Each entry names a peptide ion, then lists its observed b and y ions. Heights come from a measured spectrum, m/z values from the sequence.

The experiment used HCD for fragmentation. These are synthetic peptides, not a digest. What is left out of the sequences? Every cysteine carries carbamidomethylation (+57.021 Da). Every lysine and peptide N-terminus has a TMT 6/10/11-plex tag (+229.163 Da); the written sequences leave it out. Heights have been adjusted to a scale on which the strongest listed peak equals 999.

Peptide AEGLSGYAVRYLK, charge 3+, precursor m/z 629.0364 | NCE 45
301.207 : 360 = b1
376.276 : 799 = y1
404.766 : 40 = y4++
430.250 : 380 = b2
454.300 : 20 = y5++
487.271 : 629 = b3
489.360 : 460 = y2
489.819 : 20 = y6++
571.350 : 20 = y7++
599.861 : 30 = y8++
600.355 : 400 = b4
617.343 : 130 = b10++
643.377 : 50 = y9++
652.423 : 480 = y3
687.387 : 350 = b5
698.875 : 20 = b11++
699.919 : 20 = y10++
728.430 : 110 = y11++
744.409 : 999 = b6
792.951 : 60 = y12++
808.524 : 30 = y4
907.472 : 450 = b7
978.509 : 300 = b8
1077.578 : 120 = b9
1198.715 : 60 = y8
1285.747 : 120 = y9
1398.831 : 20 = y10
1455.852 : 30 = y11
1584.895 : 20 = y12

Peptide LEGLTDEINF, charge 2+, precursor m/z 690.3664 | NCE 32
166.086 : 140 = y1
280.129 : 140 = y2
343.254 : 70 = b1
472.297 : 40 = b2
529.318 : 80 = b3
642.402 : 200 = b4
743.450 : 190 = b5
858.477 : 420 = b6
987.520 : 999 = b7
1100.604 : 230 = b8
1214.647 : 60 = b9

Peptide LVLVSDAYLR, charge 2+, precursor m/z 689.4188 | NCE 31
175.119 : 500 = y1
288.203 : 60 = y2
343.254 : 579 = b1
442.323 : 400 = b2
451.266 : 20 = y3
522.303 : 999 = y4
555.407 : 300 = b3
637.330 : 40 = y5
654.475 : 230 = b4
724.362 : 150 = y6
741.507 : 30 = b5
823.431 : 160 = y7
856.534 : 579 = b6
927.571 : 200 = b7
936.515 : 260 = y8
1035.583 : 320 = y9
1090.635 : 150 = b8
1203.719 : 90 = b9

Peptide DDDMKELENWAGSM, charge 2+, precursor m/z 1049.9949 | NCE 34
150.058 : 60 = y1
237.090 : 50 = y2
294.112 : 20 = y3
345.197 : 160 = b1
365.149 : 20 = y4
460.224 : 240 = b2
551.228 : 20 = y5
575.251 : 440 = b3
653.342 : 220 = b7++
706.292 : 50 = b4
717.863 : 450 = b8++
774.884 : 999 = b9++
867.924 : 340 = b10++
903.443 : 260 = b11++
931.953 : 150 = b12++
975.469 : 80 = b13++
1063.549 : 30 = b5
1192.592 : 50 = b6
1305.676 : 30 = b7
1434.719 : 40 = b8
1524.739 : 30 = y11
1548.762 : 50 = b9